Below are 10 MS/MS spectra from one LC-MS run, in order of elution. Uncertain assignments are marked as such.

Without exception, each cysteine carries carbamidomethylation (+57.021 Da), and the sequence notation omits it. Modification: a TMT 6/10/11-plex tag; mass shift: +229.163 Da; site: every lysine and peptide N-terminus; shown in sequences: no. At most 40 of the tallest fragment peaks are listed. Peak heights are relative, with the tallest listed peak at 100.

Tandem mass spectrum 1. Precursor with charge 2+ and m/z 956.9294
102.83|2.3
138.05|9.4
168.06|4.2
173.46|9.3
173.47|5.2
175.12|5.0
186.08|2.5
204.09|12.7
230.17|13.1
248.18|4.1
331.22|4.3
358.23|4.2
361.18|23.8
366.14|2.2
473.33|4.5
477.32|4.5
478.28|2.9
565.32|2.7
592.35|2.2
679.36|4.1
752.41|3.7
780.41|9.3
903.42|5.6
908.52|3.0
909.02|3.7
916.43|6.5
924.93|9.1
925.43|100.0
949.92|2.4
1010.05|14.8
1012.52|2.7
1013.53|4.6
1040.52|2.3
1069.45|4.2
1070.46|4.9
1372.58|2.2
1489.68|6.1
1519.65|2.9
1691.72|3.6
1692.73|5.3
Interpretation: TFSNTPYM[+15.9949]YSN[+0.9840]GER [probable, 90%]
Monoisotopic mass: 1911.8512 Da; Precursor neutral mass: 1911.844 Da; Order not fixed by the main ion series: P6-Y7, M8-N11, G12-E13
Assignments: y1 (175.12), cleaved tag (230.17), b1 (331.22), y3 (361.18), b2 (478.28), b3 (565.32), b4 (679.36), a5 (752.41), b5 (780.41), parent-CH4SO 2+ (924.93), a7 (1012.52), b7 (1040.52), y9-CH4SO (1069.45), y9-CH4SO iso1 (1070.46)

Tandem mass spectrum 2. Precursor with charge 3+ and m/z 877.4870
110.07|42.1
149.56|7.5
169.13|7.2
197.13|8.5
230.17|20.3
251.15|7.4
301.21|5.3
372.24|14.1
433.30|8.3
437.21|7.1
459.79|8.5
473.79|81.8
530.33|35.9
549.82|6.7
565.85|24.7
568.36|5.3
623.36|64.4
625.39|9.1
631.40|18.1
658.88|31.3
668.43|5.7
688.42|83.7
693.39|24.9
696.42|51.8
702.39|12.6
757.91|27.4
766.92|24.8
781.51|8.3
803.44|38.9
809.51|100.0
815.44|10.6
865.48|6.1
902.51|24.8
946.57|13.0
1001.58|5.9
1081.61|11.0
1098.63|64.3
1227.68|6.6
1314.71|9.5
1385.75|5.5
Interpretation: unassigned
Precursor neutral mass: 2629.439 Da

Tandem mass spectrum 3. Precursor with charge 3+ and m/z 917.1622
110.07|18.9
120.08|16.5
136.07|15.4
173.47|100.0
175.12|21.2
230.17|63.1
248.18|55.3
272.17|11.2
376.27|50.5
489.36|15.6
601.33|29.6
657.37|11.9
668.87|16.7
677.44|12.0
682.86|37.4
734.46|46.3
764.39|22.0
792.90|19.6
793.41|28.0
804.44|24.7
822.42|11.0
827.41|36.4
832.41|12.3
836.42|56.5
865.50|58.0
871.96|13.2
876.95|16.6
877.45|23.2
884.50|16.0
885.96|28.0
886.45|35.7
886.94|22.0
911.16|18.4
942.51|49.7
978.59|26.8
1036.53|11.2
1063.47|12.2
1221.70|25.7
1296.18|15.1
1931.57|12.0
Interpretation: N[+0.9840]GKQEANYYGSVIMGSTIK selected as M+1 [favoured, 80%]; alternatively NGKQEAN[+0.9840]YYGSVIMGSTIK selected as M+1 [outside chance, 10%]; alternatively anything else [outside chance, 10%]
Precursor neutral mass: 2748.465 Da (M+1 peak)
Assignments for the leading candidate: imm. Y (136.07), cleaved tag (230.17), y1 (376.27), y2 (489.36), b7 2+ (601.33), y4 (677.44), b8 2+ (682.86), y5 (734.46), b9 2+ (764.39), b10 2+ (792.90), b10 2+ iso1 (793.41), b11-H2O 2+ (827.41), b11 2+ (836.42), y6 (865.50), b12-H2O 2+ (876.95), b12-H2O 2+ iso1 (877.45), b12 2+ (885.96), b12 2+ iso1 (886.45), parent-NH3 3+ (911.16), y7 (978.59), b15 2+ (1036.53), y10 (1221.70)

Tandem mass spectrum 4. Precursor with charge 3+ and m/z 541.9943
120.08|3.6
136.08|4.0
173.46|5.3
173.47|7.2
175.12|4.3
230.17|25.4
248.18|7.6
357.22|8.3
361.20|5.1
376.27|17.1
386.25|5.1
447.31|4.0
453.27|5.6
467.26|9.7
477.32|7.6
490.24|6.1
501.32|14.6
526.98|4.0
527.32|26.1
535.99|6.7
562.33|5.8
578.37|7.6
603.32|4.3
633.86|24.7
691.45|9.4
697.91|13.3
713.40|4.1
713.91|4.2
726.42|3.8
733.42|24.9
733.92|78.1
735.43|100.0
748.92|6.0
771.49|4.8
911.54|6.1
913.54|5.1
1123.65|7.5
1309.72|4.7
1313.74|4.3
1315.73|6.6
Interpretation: GTIPIAELTTK plus a sodium ion in place of a proton (+21.982 Da), site not determined [probable, 90%]
Precursor neutral mass: 1622.961 Da
Assignments: cleaved tag (230.17), y1 (376.27), y2 (477.32), b3 (501.32), parent-H2O 3+ (535.99), y8 2+ (562.33), y3 (578.37), y4 (691.45), y8 (1123.65)

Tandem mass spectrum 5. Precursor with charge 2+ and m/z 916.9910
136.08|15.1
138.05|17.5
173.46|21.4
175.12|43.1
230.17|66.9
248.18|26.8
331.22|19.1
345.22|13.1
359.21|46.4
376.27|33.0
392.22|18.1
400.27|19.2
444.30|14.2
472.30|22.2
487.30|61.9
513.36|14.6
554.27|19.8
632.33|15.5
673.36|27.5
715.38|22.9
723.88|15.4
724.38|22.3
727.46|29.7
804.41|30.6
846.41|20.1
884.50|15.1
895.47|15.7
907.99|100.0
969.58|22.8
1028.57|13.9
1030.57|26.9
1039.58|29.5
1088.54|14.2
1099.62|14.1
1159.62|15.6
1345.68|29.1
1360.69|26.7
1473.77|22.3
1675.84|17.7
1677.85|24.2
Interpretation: EICTALLEADVNVR selected as M+1 [secure, 99%]
Monoisotopic mass: 1830.9712 Da; Precursor neutral mass: 1831.967 Da (M+1 peak); Order not fixed by the main ion series: A9-D10, V11-V13
Assignments: y1 (175.12), cleaved tag (230.17), a1 (331.22), b1 (359.21), a2 (444.30), b2 (472.30), y4 (487.30), b3 (632.33), y6 (673.36), b5 (804.41), y9 (1028.57), b7 (1030.57), y10 (1099.62), b8 (1159.62), b10 (1345.68), y12 (1360.69), y13 (1473.77)

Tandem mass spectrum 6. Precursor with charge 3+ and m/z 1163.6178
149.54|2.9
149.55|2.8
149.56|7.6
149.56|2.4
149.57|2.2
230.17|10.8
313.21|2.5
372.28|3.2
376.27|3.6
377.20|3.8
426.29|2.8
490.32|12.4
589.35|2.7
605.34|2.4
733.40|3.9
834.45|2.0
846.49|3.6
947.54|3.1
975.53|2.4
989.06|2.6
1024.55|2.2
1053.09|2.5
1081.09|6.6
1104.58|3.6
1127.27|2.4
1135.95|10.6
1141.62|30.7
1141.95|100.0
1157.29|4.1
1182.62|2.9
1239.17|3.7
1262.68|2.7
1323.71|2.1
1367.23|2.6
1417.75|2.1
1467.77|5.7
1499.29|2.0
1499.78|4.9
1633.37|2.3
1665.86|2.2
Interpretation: M[+15.9949]IYTSGIISDINKEETLEELQDNK selected as M+2 [secure, 99%]
Monoisotopic mass: 3485.8420 Da; Precursor neutral mass: 3487.832 Da (M+2 peak); Order not fixed by the main ion series: I2-Y3, G6-D10, N12-E18
Assignments: cleaved tag (230.17), y1 (376.27), b1 (377.20), b2-CH4SO (426.29), y2 (490.32), b3-CH4SO (589.35), y3 (605.34), y4 (733.40), b6-CH4SO (834.45), y5 (846.49), b7-CH4SO (947.54), y6 (975.53), y13 2+ (1024.55), y14 2+ (1081.09), parent-CH4SO 3+ (1141.62), parent-CH4SO 3+ iso1 (1141.95), parent-NH3 3+ (1157.29), b10-CH4SO (1262.68), y19 2+ (1323.71), y20 2+ (1367.23), y21 2+ (1417.75)

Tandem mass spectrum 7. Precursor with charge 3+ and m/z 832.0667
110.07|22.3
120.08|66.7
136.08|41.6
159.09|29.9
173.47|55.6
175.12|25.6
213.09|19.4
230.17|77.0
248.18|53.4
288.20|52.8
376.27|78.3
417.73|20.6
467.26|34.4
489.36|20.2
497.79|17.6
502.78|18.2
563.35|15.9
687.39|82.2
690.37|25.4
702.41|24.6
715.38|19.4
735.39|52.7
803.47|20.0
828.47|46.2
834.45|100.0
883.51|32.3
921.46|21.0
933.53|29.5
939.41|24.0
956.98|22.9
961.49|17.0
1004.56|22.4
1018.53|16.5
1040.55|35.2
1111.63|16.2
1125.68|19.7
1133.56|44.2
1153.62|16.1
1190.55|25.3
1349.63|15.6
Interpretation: GFSVDPEENVGYMTEYVATR selected as M+1 [uncertain, 60%]; alternatively anything else [uncertain, 40%]
Precursor neutral mass: 2493.178 Da (M+1 peak)
Assignments: imm. F (120.08), imm. Y (136.08), y1 (175.12), cleaved tag (230.17), b5 (735.39), b7 (961.49), y10 (1190.55)

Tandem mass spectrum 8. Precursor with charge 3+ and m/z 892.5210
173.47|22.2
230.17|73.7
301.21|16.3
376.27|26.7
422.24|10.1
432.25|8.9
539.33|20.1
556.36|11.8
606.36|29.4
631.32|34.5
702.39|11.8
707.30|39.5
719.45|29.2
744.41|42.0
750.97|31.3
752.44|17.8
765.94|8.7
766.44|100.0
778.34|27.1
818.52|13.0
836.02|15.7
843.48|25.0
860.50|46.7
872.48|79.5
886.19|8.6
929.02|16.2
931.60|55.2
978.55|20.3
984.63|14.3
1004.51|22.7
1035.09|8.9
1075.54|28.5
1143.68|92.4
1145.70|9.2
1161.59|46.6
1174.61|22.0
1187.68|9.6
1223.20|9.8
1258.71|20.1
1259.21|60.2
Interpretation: AMCDAILAVKPDLVITEK selected as M+1 [secure, 99%]
Monoisotopic mass: 2673.5418 Da; Precursor neutral mass: 2674.541 Da (M+1 peak); Order not fixed by the main ion series: C3-D4, P11-D12, T16-E17
Assignments: cleaved tag (230.17), b1 (301.21), y1 (376.27), b2 (432.25), y3 (606.36), b4 (707.30), y4 (719.45), y9 2+ (750.97), b10 2+ (766.44), b5 (778.34), y5 (818.52), y11 2+ (836.02), b12 2+ (872.48), parent-H2O 3+ (886.19), b13 2+ (929.02), y6 (931.60), b14 2+ (978.55), y14 2+ (984.63), b7 (1004.51), b15 2+ (1035.09), b8 (1075.54), y8 (1143.68), b9 (1174.61), y17 2+ (1187.68)

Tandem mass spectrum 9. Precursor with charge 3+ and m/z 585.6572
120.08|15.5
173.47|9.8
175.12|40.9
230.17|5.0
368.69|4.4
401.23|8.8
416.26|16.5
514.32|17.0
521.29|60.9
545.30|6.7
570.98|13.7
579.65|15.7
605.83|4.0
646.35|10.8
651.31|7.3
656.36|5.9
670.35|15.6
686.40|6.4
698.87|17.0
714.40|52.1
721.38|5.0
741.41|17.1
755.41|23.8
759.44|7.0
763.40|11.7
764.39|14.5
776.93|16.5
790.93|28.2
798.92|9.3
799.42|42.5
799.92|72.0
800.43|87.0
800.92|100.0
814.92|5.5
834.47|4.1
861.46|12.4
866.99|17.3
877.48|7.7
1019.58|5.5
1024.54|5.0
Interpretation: unidentified
Precursor neutral mass: 1753.950 Da

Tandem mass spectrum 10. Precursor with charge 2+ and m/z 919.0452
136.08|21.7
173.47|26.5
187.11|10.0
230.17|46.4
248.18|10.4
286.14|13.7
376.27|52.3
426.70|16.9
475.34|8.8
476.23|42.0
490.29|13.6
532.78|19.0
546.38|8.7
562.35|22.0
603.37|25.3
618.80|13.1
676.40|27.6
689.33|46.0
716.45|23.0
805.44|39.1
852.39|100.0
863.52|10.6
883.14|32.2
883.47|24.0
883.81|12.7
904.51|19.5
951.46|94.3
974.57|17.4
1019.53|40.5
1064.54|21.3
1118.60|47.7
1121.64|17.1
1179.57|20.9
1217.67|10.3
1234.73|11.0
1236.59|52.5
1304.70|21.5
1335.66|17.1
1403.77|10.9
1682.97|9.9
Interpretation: PYLIFGIEEAVK [secure, 99%]
Monoisotopic mass: 1836.0803 Da; Precursor neutral mass: 1836.076 Da; Order not fixed by the main ion series: P1-Y2, G6-E9
Assignments: imm. Y (136.08), cleaved tag (230.17), y1 (376.27), y2 (475.34), b2 (490.29), y3 (546.38), b3 (603.37), b4 (716.45), b5 (863.52), y7 (974.57), y8 (1121.64), y9 (1234.73)

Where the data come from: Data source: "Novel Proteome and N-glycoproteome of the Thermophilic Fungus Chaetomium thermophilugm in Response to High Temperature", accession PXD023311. Sample origin: Thermochaetoides thermophila. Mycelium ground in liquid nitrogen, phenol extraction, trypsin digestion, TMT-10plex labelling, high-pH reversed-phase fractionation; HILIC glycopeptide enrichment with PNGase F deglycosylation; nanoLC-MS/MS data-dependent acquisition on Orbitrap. Recorded for this sample: strain: CGMCC 3.17990; material: mycelium; medium: CCM medium; time: 3 days growth; temperature: 30, 50 and 55 °C mixed in one TMT set; fraction: 13. The protease used was trypsin. Fragmentation by HCD; spectra measured on Q Exactive Plus.